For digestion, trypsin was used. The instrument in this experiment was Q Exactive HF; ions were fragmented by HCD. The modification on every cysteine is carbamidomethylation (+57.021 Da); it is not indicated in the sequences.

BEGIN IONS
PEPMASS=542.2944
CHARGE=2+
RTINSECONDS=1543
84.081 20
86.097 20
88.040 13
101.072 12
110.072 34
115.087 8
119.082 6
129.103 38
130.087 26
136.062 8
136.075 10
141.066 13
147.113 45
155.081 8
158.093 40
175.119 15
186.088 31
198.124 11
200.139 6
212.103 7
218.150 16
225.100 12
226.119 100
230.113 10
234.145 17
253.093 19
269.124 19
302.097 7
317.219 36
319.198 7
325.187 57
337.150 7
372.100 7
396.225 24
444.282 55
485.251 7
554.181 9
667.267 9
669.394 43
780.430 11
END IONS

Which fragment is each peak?
444.282: y4
147.113: y1
669.394: y6
158.093: a2
129.103: y1-H2O
186.088: b2
130.087: y1-NH3
84.081: imm K-NH3
86.097: imm L/I
269.124: b3-H2O
234.145: y2
101.072: imm Q
780.430: y7-NH3

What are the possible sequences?
NATQPQPLSK
P(correct): 99%